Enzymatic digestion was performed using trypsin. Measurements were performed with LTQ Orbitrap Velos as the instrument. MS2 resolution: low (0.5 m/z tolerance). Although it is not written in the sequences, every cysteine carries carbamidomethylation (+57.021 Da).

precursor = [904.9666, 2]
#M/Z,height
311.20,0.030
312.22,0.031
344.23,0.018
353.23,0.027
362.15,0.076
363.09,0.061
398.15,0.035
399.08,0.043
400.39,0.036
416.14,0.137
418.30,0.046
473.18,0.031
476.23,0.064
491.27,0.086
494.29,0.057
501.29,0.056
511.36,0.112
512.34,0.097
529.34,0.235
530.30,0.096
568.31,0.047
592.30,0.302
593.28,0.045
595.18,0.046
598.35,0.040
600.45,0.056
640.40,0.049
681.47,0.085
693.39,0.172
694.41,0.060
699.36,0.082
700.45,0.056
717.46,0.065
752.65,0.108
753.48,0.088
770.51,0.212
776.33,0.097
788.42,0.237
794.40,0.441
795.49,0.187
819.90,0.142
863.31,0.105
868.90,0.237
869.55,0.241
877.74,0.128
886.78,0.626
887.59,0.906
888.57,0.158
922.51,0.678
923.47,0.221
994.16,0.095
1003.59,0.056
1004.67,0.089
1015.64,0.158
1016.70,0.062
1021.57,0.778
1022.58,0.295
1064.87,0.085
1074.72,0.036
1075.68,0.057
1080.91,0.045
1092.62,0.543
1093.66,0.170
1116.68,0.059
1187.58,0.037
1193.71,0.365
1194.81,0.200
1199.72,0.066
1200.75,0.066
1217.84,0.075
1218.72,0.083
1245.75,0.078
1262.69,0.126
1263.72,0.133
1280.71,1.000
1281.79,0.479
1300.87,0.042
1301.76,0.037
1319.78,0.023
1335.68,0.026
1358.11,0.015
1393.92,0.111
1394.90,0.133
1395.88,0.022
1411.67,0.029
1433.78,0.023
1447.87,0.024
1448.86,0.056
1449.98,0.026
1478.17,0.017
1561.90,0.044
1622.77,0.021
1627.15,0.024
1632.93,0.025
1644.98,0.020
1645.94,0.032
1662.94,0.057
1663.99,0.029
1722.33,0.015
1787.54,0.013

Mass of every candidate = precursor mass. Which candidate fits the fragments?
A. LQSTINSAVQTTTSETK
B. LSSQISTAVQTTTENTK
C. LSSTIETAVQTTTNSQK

Which one? B, LSSQISTAVQTTTENTK. b and y ions with a match: 3 for A, 24 for B and 4 for C.

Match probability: 0.99
Peak labels:
mz,ion
344.23,y_3-H2O
362.15,y_3
398.15,b_4-H2O
416.14,b_4
491.27,y_4
501.29,a_5
511.36,b_5-H2O
529.34,b_5
530.30,b_5 isotope
592.30,y_5
593.28,y_5 isotope
598.35,b_6-H2O
693.39,y_6
694.41,y_6 isotope
699.36,b_7-H2O
717.46,b_7
752.65,y_14-H2O^2+
770.51,b_8-H2O
776.33,y_7-H2O
788.42,b_8
794.40,y_7
795.49,y_7 isotope
869.55,b_9-H2O
887.59,b_9
888.57,b_9 isotope
922.51,y_8
923.47,y_8 isotope
1003.59,y_9-H2O
1015.64,b_10
1016.70,b_10 isotope
1021.57,y_9
1022.58,y_9 isotope
1074.72,y_10-H2O
1092.62,y_10
1093.66,y_10 isotope
1116.68,b_11
1193.71,y_11
1194.81,y_11 isotope
1199.72,b_12-H2O
1200.75,b_12-NH3
1262.69,y_12-H2O
1263.72,y_12-NH3
1280.71,y_12
1281.79,y_12 isotope
1300.87,b_13-H2O
1393.92,y_13
1447.87,b_14
1561.90,b_15
1644.98,b_16-H2O
1645.94,b_16-NH3
1662.94,b_16
1663.99,b_16 isotope